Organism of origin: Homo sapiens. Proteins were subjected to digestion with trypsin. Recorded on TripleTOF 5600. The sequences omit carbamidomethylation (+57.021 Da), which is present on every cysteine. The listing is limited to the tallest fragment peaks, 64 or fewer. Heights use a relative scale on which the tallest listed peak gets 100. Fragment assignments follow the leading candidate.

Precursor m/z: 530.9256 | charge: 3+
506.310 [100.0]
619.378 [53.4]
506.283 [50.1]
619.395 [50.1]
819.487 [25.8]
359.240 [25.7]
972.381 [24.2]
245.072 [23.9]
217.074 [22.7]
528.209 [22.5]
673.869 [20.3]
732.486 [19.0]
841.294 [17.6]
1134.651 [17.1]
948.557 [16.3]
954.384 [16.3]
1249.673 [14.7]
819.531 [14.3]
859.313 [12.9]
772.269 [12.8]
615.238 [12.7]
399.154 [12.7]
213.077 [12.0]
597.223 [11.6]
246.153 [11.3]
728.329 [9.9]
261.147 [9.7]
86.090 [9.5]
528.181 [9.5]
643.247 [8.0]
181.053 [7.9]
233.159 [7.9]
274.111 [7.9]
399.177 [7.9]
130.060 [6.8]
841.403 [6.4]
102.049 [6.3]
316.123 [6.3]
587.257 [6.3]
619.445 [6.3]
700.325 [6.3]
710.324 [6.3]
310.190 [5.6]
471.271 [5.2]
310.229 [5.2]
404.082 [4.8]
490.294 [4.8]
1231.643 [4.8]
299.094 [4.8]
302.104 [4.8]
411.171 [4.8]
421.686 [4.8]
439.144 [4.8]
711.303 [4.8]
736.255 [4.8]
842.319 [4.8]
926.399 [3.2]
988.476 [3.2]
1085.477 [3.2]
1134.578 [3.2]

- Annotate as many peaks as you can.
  {"506.310": "y4+", "619.395": "y5+", "359.240": "y3+", "972.381": "b8+", "245.072": "b2+", "528.209": "internal-EPDW", "673.869": "y11++", "732.486": "y6+", "841.294": "b7-H2O+", "1134.651": "y9+", "948.557": "y8+", "954.384": "b8-H2O+", "1249.673": "y10+", "859.313": "b7+", "772.269": "b6+", "246.153": "y2+", "728.329": "internal-PDWESL", "643.247": "b5+", "1231.643": "y10-H2O+", "439.144": "b4-H2O+", "1085.477": "b9+"}

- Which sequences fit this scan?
  DEPDWESLIFLAR
Match probability: 0.99

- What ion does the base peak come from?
  m/z 506.310: y4+, the last 4 residues (FLAR), charge 1+.

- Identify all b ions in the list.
  b2, b5, b6, b7, b8 and b9.

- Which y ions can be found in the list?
  y2, y3, y4, y5, y6, y8, y9, y10 and y11.

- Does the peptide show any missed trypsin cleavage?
  Zero missed sites.